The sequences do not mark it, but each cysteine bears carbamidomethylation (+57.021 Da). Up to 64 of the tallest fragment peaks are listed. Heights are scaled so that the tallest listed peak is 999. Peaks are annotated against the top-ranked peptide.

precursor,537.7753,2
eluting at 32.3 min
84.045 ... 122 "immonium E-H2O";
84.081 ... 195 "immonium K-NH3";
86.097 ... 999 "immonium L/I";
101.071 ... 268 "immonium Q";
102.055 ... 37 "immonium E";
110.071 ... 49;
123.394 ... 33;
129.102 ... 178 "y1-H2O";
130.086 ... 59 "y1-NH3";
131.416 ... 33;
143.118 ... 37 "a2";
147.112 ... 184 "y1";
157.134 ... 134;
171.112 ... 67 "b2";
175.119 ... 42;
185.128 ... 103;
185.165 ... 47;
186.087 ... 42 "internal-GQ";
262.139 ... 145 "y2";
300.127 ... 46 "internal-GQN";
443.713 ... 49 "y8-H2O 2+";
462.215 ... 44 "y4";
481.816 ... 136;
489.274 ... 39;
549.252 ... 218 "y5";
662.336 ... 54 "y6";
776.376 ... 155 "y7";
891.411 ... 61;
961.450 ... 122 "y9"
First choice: LGQNLSAEDK - 99%
Modifications: none | Calculated monoisotopic mass: 1073.5353 Da | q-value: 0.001

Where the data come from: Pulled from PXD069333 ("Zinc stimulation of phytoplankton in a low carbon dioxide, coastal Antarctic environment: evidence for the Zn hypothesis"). Experimental condition: organism: marine phytoplankton community (marine metagenome); material: seawater particulate biomass on GFF filter; setting: coastal Antarctic surface ocean, shipboard incubation; treatment: iron + zinc. Proteins were proteolysed with trypsin. Tandem mass spectra were obtained on Orbitrap Fusion.